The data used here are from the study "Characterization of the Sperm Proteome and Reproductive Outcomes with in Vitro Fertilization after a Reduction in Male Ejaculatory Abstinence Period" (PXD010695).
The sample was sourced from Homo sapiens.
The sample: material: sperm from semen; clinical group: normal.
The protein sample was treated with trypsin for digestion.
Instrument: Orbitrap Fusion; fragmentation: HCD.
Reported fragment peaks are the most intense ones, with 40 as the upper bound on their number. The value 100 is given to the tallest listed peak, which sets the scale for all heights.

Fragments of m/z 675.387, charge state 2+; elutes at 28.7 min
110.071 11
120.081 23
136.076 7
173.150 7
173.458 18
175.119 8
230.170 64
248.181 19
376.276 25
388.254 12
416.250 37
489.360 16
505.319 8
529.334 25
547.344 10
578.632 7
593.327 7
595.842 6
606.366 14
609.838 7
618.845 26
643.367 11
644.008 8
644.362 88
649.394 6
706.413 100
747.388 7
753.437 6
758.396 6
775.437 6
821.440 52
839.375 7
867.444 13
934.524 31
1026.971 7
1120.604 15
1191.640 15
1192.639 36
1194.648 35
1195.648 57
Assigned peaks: y(2) (489.360), y(3) (649.394), y(4) (706.413), y(5) (821.440), y(6) (934.524), b(1) (416.250), b(2) (529.334), b(3) (644.362), b(6)^2 (609.838), a(1) (388.254), tag ion (230.170)
Ranked matches:
1. (tmt)-WLDGC(cam)K(tmt)L 0.99
PTMs: a TMT 6/10/11-plex tag on the N-terminus, carbamidomethylation on C5 and a TMT 6/10/11-plex tag on K6 | Theoretical neutral mass: 1348.7579 Da | Intensity explained: 51% | Cleavages seen: 6 of 6 | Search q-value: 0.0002 | Protein: Lysozyme-like protein 4 (LYZL4, Q96KX0) | Protein positions: 140-146 | Stretches of unproven order: none